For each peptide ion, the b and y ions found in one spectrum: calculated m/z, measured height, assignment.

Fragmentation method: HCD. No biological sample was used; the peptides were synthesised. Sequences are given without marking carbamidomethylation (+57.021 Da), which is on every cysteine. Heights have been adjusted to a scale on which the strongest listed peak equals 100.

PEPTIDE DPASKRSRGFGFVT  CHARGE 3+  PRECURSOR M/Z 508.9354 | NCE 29
(120.066,59) = y1
(213.087,3) = b2
(219.134,7) = y2
(284.124,1) = b3
(371.156,1) = b4
(449.746,1) = b8++
(499.251,1) = b5
(513.778,1) = y9++
(551.791,1) = b10++
(577.825,1) = y10++
(580.302,9) = b11++
(621.341,5) = y11++
(653.836,100) = b12++
(655.352,1) = b6
(656.860,14) = y12++
(703.370,45) = b13++
(705.386,2) = y13++
(870.447,1) = y8

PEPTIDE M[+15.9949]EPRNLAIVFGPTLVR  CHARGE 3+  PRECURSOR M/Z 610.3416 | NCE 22
(175.119,2) = y1
(274.187,2) = y2
(277.085,2) = b2
(293.190,21) = y5++
(321.700,5) = y6++
(379.187,7) = b6++
(395.235,29) = y7++
(414.705,32) = b7++
(444.769,19) = y8++
(471.247,81) = b8++
(501.311,7) = y9++
(520.781,87) = b9++
(585.372,58) = y5
(594.316,16) = b10++
(622.826,23) = b11++
(642.393,94) = y6
(776.970,3) = y14++
(789.462,100) = y7
(828.403,38) = b7
(888.530,28) = y8
(941.487,64) = b8
(1001.614,6) = y9
(1040.556,35) = b9
(1187.624,2) = b10
(1244.646,2) = b11

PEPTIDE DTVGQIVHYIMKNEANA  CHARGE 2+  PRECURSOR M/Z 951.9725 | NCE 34
(204.098,39) = y2
(217.082,61) = b2
(316.150,29) = b3
(373.172,37) = b4
(501.230,56) = b5
(614.314,56) = b6
(646.315,39) = y6
(713.383,20) = b7
(750.387,32) = b13++
(777.356,31) = y7
(814.909,25) = b14++
(850.427,94) = b15++
(850.442,94) = b8
(894.459,23) = y16++
(907.449,28) = b16++
(1013.505,100) = b9
(1126.589,59) = b10
(1190.562,31) = y10
(1257.630,28) = b11

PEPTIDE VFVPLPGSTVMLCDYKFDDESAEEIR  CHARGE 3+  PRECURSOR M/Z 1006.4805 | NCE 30
(175.119,5) = y1
(247.144,93) = b2
(288.203,13) = y2
(346.213,7) = b3
(546.288,5) = y4
(669.812,5) = y11++
(704.357,6) = y6
(751.344,5) = y12++
(833.400,19) = y7
(945.415,12) = y15++
(948.427,15) = y8
(1010.935,13) = y16++
(1063.454,15) = y9
(1183.020,4) = y20++
(1210.522,17) = y10
(1231.546,100) = y21++
(1336.615,29) = y23++
(1338.617,8) = y11
(1501.681,5) = y12

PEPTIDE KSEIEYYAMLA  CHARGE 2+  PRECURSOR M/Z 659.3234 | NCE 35
(203.139,100) = y2
(216.134,3) = b2
(334.180,7) = y3
(345.177,5) = b3
(375.687,2) = b6++
(405.217,1) = y4
(457.219,8) = b7++
(458.261,10) = b4
(492.737,4) = b8++
(568.280,1) = y5
(587.304,15) = b5
(750.367,39) = b6
(913.430,33) = b7
(984.467,96) = b8
(1115.508,52) = b9

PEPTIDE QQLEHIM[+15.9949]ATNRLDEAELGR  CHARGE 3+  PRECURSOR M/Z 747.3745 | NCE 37
(175.119,100) = y1
(257.124,54) = b2
(345.224,86) = y3
(545.304,57) = y5
(586.805,37) = y10++
(636.310,15) = b5
(637.328,31) = y11++
(672.847,60) = y12++
(674.347,81) = y6
(746.365,26) = y13++
(789.374,31) = y7
(802.907,24) = y14++
(871.436,25) = y15++
(902.458,27) = y8
(935.957,15) = y16++
(992.499,25) = y17++

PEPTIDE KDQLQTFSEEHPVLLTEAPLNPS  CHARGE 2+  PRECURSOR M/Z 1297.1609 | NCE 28
(203.103,7) = y2
(317.146,9) = y3
(485.272,4) = b4
(527.282,40) = y5
(598.320,13) = y6
(613.330,6) = b5
(770.376,3) = b13++
(828.410,4) = y8
(861.446,4) = b7
(883.460,12) = b15++
(941.494,2) = y9
(998.505,12) = b17++
(1034.023,42) = b18++
(1054.578,3) = y10
(1077.521,3) = b9
(1082.550,8) = b19++
(1139.092,30) = b20++
(1196.113,100) = b21++
(1206.564,6) = b10
(1244.640,5) = b22++
(1250.699,4) = y12
(1343.623,9) = b11
(1387.758,2) = y13

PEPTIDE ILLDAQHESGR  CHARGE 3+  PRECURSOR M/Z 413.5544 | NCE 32
(175.119,12) = y1
(227.175,28) = b2
(232.140,5) = y2
(293.141,40) = y5++
(319.172,34) = y3
(357.170,4) = y6++
(392.688,37) = y7++
(448.215,54) = y4
(450.202,59) = y8++
(506.744,52) = y9++
(563.286,15) = y10++
(585.274,100) = y5
(713.333,23) = y6
(784.370,29) = y7
(899.397,44) = y8
(1012.481,4) = y9

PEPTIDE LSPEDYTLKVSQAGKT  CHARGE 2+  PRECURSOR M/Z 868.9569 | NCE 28
(120.066,1) = y1
(201.123,4) = b2
(248.160,4) = y2
(305.182,6) = y3
(376.219,5) = y4
(427.219,1) = b4
(504.278,2) = y5
(542.246,1) = b5
(591.310,9) = y6
(598.338,2) = y11++
(655.851,5) = y12++
(690.378,7) = y7
(705.309,2) = b6
(720.372,2) = y13++
(745.380,1) = b14++
(768.899,100) = y14++
(806.357,2) = b7
(809.428,5) = b15++
(812.415,15) = y15++
(818.473,9) = y8
(919.441,1) = b8
(931.557,5) = y9
(1032.605,8) = y10
(1047.536,1) = b9
(1146.604,3) = b10
(1195.668,6) = y11
(1233.636,2) = b11
(1310.695,5) = y12
(1361.695,1) = b12
(1432.732,2) = b13
(1439.738,2) = y13
(1489.753,1) = b14
(1536.790,4) = y14

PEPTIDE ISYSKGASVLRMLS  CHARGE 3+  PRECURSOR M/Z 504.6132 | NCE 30
(106.050,6) = y1
(201.123,16) = b2
(219.134,2) = y2
(506.276,7) = y4
(531.310,19) = y10++
(574.826,18) = y11++
(581.833,3) = b11++
(619.360,20) = y5
(647.353,14) = b12++
(656.358,39) = y12++
(699.874,100) = y13++
(703.895,3) = b13++
(707.372,1) = b7
(718.428,6) = y6
(794.404,2) = b8
(805.460,12) = y7
(876.497,6) = y8
(933.519,30) = y9
(1061.614,3) = y10
(1148.646,3) = y11

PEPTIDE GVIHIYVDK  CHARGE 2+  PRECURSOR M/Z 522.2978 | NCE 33
(147.113,77) = y1
(157.097,25) = b2
(262.140,79) = y2
(270.181,6) = b3
(361.208,28) = y3
(387.711,100) = y6++
(407.240,58) = b4
(444.253,45) = y7++
(493.787,4) = y8++
(520.324,51) = b5
(524.271,78) = y4
(637.356,71) = y5
(683.388,36) = b6
(774.414,94) = y6
(782.456,13) = b7
(887.499,35) = y7
(897.483,22) = b8

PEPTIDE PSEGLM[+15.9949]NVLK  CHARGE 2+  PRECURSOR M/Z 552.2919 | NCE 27
(147.113,46) = y1
(185.092,56) = b2
(260.197,28) = y2
(314.135,24) = b3
(371.156,6) = b4
(460.250,7) = y8++
(473.308,9) = y4
(484.240,7) = b5
(503.766,11) = y9++
(620.344,23) = y5
(631.276,4) = b6
(733.428,11) = y6
(745.319,8) = b7
(790.449,53) = y7
(844.387,20) = b8
(919.492,70) = y8
(957.471,15) = b9
(1006.524,100) = y9

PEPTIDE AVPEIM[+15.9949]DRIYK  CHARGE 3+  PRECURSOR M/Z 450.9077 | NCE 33
(147.113,71) = y1
(171.113,70) = b2
(290.184,10) = y4++
(310.176,42) = y2
(421.215,10) = y6++
(423.260,6) = y3
(477.758,53) = y7++
(542.279,53) = y8++
(579.361,34) = y4
(590.805,100) = y9++
(694.388,36) = y5
(841.424,40) = y6
(954.508,39) = y7
(1083.550,26) = y8

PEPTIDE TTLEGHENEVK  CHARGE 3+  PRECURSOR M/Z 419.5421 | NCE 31
(147.113,91) = y1
(203.103,51) = b2
(246.181,59) = y2
(378.188,23) = y6++
(406.698,77) = y7++
(471.220,66) = y8++
(489.267,18) = y4
(527.762,100) = y9++
(578.286,40) = y10++
(618.309,37) = y5
(755.368,21) = y6
(812.390,73) = y7
(941.432,45) = y8